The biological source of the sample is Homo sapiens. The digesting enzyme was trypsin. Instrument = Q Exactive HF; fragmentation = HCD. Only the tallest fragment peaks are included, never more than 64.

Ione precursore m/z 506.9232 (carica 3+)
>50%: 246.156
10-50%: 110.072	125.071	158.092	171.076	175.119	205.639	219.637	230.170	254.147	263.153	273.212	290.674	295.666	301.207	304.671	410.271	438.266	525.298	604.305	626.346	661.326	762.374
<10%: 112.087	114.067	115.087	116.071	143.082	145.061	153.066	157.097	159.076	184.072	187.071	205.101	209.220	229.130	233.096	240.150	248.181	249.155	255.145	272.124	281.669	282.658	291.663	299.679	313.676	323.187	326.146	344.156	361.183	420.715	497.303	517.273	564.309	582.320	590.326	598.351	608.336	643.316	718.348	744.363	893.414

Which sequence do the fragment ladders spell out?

The precursor, m/z 506.9232 with charge state 3+, has neutral mass 1517.748 Da.

y fragments, read from the C-terminus, starting with one water and one proton (19.018):
y1 175.119: +156.101 = R
y2 246.156: +71.037 = A
y3 361.183: +115.027 = D
y 517.273: +156.090 = perhaps R, or G + V (order unknown)
y 604.305: +87.032 = S
y 661.326: +57.021 = G
y 762.374: +101.048 = T
y 893.414: +131.040 = M
Subtract the last y ion from the whole peptide (MH+): 625.34 = a gap, not read here

With a proton (1.007) as the starting point, the b ladder from the N-terminus reads:
b1 301.207: +300.200 = A with the terminal +229.16
b2 438.266: +137.059 = H
b3 525.298: +87.032 = S
b4 626.346: +101.048 = T

Reading, N- to C-terminus: [+229.1629]-AHSTMTGS(156.090 Da)DAR (unresolved stretches are given as masses).

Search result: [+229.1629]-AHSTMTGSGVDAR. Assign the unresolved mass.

156.090: GV, 156.090 by calculation
The peptide's calculated mass is 1517.746 Da.

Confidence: 0.99
Matched peaks: 110.072 -> immonium H, 112.087 -> immonium R-NH3, 145.061 -> int(GS), 157.097 -> int(GV), 158.092 -> y1-NH3, 159.076 -> int(TG), 175.119 -> y1, 187.071 -> int(DA), 205.101 -> int(TM-CO), 219.637 -> b2++, 229.130 -> y2-NH3, 230.170 -> cleaved tag, 233.096 -> int(TM), 246.156 -> y2, 254.147 -> b3-H2O++, 263.153 -> b3++, 272.124 -> int(GVD), 273.212 -> a1, 301.207 -> b1, 304.671 -> b4-H2O++, 313.676 -> b4++, 326.146 -> int(HST), 344.156 -> y3-NH3, 361.183 -> y3, 410.271 -> a2, 420.715 -> b6-H2O++, 438.266 -> b2, 497.303 -> a3, 517.273 -> y5, 525.298 -> b3, 598.351 -> a4, 604.305 -> y6, 608.336 -> b4-H2O, 626.346 -> b4, 643.316 -> y7-H2O, 661.326 -> y7, 744.363 -> y8-H2O, 762.374 -> y8, 893.414 -> y9